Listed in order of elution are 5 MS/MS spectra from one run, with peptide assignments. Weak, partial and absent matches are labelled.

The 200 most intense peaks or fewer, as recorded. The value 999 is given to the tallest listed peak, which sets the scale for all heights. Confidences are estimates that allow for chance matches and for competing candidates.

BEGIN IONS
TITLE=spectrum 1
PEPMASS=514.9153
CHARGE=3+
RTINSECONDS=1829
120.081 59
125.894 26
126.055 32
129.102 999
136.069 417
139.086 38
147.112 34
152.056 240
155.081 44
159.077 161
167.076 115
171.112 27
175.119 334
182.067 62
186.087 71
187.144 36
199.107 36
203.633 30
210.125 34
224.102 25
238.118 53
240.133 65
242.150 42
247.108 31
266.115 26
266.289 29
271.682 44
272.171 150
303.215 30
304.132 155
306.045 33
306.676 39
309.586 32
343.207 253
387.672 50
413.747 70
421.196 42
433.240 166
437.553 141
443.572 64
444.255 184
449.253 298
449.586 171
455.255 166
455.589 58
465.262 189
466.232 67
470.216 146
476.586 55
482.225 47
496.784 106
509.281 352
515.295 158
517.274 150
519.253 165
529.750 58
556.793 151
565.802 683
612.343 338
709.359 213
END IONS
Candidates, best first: {"DAKPPTGPS[+79.9663]PATPAR": "likely", "DAKPPT[+79.9663]GPSPATPAR": "long shot"}
Source protein: P2Y purinoceptor 2 (P2RY2, P41231)
Annotated peaks, taking the likeliest candidate:
  159.077 a2
  175.119 y1
  306.676 y6²⁺
  343.207 y3
  444.255 y4
  517.274 y11-H3PO4²⁺
  565.802 y12-H3PO4²⁺
  612.343 y6

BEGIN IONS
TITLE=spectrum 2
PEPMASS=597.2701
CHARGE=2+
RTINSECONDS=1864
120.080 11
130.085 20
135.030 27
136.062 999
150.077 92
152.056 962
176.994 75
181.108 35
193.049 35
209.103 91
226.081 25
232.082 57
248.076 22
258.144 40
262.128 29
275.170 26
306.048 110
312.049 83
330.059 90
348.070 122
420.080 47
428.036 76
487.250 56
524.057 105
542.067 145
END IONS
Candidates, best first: {"HAAFVT[+79.9663]PDQK": "very likely"}
Monoisotopic mass: 1192.5278 Da
Source protein: Myb-related protein B (MYBL2, P10244)
Annotated peaks:
  120.080 imm(F)
  130.085 y1-NH3
  181.108 a2
  209.103 b2
  258.144 y2-NH3
  262.128 b3-H2O
  275.170 y2
  487.250 y4

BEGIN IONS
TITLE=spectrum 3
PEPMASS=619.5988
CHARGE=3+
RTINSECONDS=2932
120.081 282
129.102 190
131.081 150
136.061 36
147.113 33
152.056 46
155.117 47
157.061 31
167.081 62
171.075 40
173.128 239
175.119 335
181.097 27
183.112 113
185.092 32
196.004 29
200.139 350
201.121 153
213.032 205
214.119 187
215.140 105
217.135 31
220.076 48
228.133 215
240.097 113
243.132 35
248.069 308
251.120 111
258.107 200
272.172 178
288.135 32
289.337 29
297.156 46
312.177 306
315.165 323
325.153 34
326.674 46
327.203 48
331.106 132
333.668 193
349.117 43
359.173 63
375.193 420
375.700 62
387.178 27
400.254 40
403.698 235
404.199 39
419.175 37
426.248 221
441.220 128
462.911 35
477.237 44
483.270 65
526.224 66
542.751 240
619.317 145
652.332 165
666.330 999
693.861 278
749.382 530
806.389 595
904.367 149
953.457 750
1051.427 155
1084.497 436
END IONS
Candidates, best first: {"SC[+57.0215]TVNIMFGT[+79.9663]PQEHR": "near certain"}
Monoisotopic mass: 1855.7747 Da
Source protein: Nuclear receptor coactivator 5 (NCOA5, Q9HCD5)
Annotated peaks:
  120.081 imm(F)
  173.128 internal TV-CO
  175.119 y1
  183.112 internal TV-H2O
  200.139 internal NI-CO
  201.121 internal TV
  214.119 internal VN
  220.076 a2
  228.133 internal NI
  240.097 internal QE-H2O
  248.069 b2
  258.107 internal QE
  297.156 internal TVN-H2O
  312.177 y2
  315.165 internal TVN
  325.153 y5-NH3²⁺
  327.203 internal VNI
  331.106 b3-H2O
  333.668 y5²⁺
  349.117 b3
  359.173 internal NIM
  403.698 y7-H3PO4²⁺
  404.199 y7-H3PO4²⁺ 13C
  441.220 y3
  526.224 y8²⁺
  542.751 y9-H3PO4²⁺
  666.330 y5
  806.389 y7-H3PO4
  904.367 y7
  953.457 y8-H3PO4
  1051.427 y8
  1084.497 y9-H3PO4

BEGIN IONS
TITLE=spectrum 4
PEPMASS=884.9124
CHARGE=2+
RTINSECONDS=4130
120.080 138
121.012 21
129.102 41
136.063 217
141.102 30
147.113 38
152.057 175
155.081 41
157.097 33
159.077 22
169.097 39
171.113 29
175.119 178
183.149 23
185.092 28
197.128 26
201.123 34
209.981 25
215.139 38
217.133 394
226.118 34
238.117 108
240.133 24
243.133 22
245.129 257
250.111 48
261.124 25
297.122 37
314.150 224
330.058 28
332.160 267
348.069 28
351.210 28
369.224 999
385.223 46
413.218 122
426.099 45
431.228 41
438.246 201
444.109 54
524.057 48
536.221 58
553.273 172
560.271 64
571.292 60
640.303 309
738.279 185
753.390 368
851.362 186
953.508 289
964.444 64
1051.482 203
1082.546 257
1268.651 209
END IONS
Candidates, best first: {"ASPFSVESLLSDS[+79.9663]PPR": "near certain"}
Monoisotopic mass: 1767.8080 Da
Source protein: Homeobox protein unc-4 homolog (UNCX, A6NJT0)
Annotated peaks:
  120.080 imm(F)
  157.097 internal SP-CO
  159.077 b2
  175.119 y1
  185.092 internal SP
  201.123 internal SL
  217.133 internal PF-CO
  238.117 b3-H2O
  245.129 internal PF
  314.150 internal SPF-H2O
  332.160 internal SPF
  351.210 y3-H2O
  369.224 y3
  431.228 internal PFSV
  438.246 y4-H3PO4
  536.221 y4
  553.273 y5-H3PO4
  560.271 internal PFSVE
  571.292 b6-H2O
  640.303 y11²⁺
  738.279 y6
  753.390 y7-H3PO4
  851.362 y7
  953.508 y9-H3PO4
  964.444 y8
  1051.482 y9
  1082.546 y10-H3PO4
  1268.651 y12-H3PO4

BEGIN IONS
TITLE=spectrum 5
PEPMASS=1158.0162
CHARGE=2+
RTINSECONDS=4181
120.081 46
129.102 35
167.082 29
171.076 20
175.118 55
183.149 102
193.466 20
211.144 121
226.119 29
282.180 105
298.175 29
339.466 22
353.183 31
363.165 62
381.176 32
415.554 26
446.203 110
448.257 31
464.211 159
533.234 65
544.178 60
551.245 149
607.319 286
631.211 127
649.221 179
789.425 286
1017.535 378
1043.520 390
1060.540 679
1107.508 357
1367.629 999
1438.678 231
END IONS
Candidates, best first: {"[-17.0265]-QLSSTS[+79.9663]PLAPYPTSQMVSSDR": "likely", "[-17.0265]-QLSS[+79.9663]TSPLAPYPTSQMVSSDR": "long shot", "[-17.0265]-QLSST[+79.9663]SPLAPYPTSQMVSSDR": "long shot", "[-17.0265]-QLS[+79.9663]STSPLAPYPTSQMVSSDR": "long shot"}
Source protein: CREB-regulated transcription coactivator 3 (CRTC3, Q6UUV7)
Annotated peaks, taking the likeliest candidate:
  175.118 y1
  183.149 internal PL-CO
  211.144 internal PL
  282.180 internal PLA
  381.176 b4-H2O
  446.203 y4-H2O
  464.211 y4
  649.221 b6-H2O
  1107.508 y10
  1367.629 y12
  1438.678 y13

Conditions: Derived from Homo sapiens. Sample details: material: cancer cell line. Cleavage enzyme: trypsin. The experiment used Q Exactive Plus as its mass spectrometer.